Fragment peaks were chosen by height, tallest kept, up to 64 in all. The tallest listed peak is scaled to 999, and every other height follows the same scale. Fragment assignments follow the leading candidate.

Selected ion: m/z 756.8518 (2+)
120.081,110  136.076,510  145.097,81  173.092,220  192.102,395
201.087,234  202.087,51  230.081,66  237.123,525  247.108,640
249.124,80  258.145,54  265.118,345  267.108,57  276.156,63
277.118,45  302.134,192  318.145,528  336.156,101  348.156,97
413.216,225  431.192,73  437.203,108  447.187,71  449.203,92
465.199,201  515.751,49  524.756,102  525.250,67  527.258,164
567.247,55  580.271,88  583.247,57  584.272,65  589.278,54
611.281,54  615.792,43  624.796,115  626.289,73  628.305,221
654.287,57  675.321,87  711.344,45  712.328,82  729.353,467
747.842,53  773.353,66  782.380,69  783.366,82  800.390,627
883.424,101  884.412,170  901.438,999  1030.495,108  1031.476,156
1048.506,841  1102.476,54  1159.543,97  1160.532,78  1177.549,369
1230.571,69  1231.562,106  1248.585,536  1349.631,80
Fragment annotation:
276.156,y2 +EK
413.216,y3 +H
527.258,y4 +N
628.305,y5 +T
729.353,y6 +T
800.390,y7 +A
901.438,y8 +T
1048.506,y9 +F
524.756,y9^2+
1177.549,y10 +E
589.278,y10^2+
1248.585,y11 +A
624.796,y11^2+
1349.631,y12 +T
675.321,y12^2+
265.118,b2 +YT
336.156,b3 +A
465.199,b4 +E
258.145,y2-H2O
611.281,y5-NH3
711.344,y6-H2O
712.328,y6-NH3
782.380,y7-H2O
783.366,y7-NH3
883.424,y8-H2O
884.412,y8-NH3
1030.495,y9-H2O
1031.476,y9-NH3
515.751,y9-H2O^2+
1159.543,y10-H2O
1160.532,y10-NH3
580.271,y10-H2O^2+
1230.571,y11-H2O
1231.562,y11-NH3
615.792,y11-H2O^2+
247.108,b2-H2O
318.145,b3-H2O
447.187,b4-H2O
237.123,a2
437.203,a4
747.842,precursor-H2O^2+
145.097,internal TA-CO
173.092,internal TA
201.087,internal AE
249.124,internal FT
267.108,internal HE
277.118,internal EF
302.134,internal TAE
348.156,internal AEF
449.203,internal TAEF
120.081,immonium F
136.076,immonium Y
Putative peptide: YTAEFTATTNHEK (99%)
PTMs: none
Calculated mass: 1511.6892 Da
Mass error: -0.1 ppm
Matched intensity: 91%
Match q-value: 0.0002
Protein: non-reducing end alpha-L-arabinofuranosidase (PBR_0794, D8E0G9)
Residues: 172-184
Measured neutral mass: 1511.689 Da
Residues whose order the peaks leave open: E12-K13

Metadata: The sample is from Segatella baroniae B14. Experimental condition: strain: B14; material: cells; medium: M2-B. Digested with trypsin. Measured on Q Exactive HF (HCD).